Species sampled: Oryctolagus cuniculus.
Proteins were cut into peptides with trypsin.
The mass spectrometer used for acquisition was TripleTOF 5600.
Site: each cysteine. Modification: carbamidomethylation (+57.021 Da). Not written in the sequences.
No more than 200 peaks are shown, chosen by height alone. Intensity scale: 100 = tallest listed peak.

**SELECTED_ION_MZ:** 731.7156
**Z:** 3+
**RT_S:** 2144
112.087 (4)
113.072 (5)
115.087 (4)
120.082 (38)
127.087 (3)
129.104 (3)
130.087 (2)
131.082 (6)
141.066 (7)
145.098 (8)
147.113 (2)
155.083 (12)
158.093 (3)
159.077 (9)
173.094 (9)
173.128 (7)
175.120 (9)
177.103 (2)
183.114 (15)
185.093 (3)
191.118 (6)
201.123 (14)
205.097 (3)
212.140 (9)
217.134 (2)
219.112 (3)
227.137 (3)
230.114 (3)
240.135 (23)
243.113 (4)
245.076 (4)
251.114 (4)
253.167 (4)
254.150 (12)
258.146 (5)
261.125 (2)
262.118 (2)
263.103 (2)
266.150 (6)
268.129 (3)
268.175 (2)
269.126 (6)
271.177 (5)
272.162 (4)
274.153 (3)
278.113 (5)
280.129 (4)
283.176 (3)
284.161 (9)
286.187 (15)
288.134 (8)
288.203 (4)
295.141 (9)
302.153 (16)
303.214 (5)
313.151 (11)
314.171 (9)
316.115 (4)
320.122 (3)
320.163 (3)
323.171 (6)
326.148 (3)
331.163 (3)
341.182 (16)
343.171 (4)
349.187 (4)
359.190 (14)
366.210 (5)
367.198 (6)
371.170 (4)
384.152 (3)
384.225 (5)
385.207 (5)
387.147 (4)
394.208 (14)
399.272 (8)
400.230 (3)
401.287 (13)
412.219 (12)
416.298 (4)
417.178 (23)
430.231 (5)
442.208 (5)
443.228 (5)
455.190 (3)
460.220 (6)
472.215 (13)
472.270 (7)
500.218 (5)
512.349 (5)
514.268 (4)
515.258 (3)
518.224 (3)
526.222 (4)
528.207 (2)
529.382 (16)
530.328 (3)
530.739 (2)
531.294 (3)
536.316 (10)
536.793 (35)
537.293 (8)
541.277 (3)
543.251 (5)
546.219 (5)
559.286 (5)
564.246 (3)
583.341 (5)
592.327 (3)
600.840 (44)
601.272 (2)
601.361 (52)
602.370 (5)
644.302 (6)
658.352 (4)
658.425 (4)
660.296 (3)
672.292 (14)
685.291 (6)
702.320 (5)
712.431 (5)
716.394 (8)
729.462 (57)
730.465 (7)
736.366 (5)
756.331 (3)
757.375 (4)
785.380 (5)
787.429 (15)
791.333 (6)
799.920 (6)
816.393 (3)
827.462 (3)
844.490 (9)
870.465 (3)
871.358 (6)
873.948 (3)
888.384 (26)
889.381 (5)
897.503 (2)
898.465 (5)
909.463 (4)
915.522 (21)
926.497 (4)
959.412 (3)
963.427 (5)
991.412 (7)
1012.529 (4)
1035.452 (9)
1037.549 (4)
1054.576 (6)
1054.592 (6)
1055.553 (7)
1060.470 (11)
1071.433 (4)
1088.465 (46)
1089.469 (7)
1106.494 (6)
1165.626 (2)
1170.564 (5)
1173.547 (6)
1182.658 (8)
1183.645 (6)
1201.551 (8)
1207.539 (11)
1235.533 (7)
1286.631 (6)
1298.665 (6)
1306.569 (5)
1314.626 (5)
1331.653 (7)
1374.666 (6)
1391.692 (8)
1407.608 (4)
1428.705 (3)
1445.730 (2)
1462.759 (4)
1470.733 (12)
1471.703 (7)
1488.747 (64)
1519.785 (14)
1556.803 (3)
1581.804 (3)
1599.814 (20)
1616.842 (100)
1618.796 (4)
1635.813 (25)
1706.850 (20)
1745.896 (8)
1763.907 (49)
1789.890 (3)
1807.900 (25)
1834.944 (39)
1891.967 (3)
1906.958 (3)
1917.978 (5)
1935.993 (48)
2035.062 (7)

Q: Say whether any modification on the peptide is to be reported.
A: No modifications to list.

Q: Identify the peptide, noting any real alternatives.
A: GTVTAFPGFDERADAEILRK (99%)

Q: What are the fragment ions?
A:
112.087	imm. R-NH3
120.082	imm. F
127.087	int(PG-CO)
129.104	y1-H2O+
130.087	y1-NH3+
131.082	a2+
141.066	b2-H2O+
145.098	int(TA-CO)
147.113	y1+
155.083	int(PG)
159.077	b2+
173.094	int(TA)
173.128	int(TV-CO)
177.103	int(GF-CO)
183.114	int(TV-H2O)
191.118	int(AF-CO)
201.123	int(TV)
205.097	int(GF)
219.112	int(AF)
240.135	b3-H2O+
245.076	int(DE)
254.150	int(VTA-H2O)
258.146	b3+
263.103	int(FD)
272.162	int(VTA)
286.187	y2-NH3+
303.214	y2+
314.171	int(AEI)
316.115	int(DAE)
320.122	int(GFD)
320.163	int(TAF)
341.182	b4-H2O+
343.171	int(RAD)
359.190	b4+
399.272	y3-NH3+
412.219	b5-H2O+
416.298	y3+
417.178	int(PGFD)
430.231	b5+
472.215	int(DERA)
529.382	y4+
536.316	y9++
546.219	int(PGFDE)
559.286	b6-H2O+
592.327	y10-NH3++
600.840	y10++
658.352	y11++
658.425	y5+
702.320	int(PGFDER)
712.431	y6-NH3+
729.462	y6+
730.465	y6+ isotope
799.920	y14-H2O++
827.462	y7-NH3+
844.490	y7+
873.948	y15-NH3++
909.463	y16-NH3++
915.522	y8+
1054.592	y9-NH3+
1182.658	y10-H2O+
1183.645	y10-NH3+
1298.665	y11-NH3+
1445.730	y12-NH3+
1462.759	y12+
1519.785	y13+
1599.814	y14-NH3+
1616.842	y14+
1745.896	y15-H2O+
1763.907	y15+
1834.944	y16+
1917.978	y17-H2O+
1935.993	y17+
2035.062	y18+

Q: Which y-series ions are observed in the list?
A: y1, y2, y3, y4, y5, y6, y7, y8, y9, y10, y11, y12, y13, y14, y15, y16, y17 and y18.

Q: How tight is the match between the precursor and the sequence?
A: +1.1 ppm, based on a calculated m/z of 731.7148.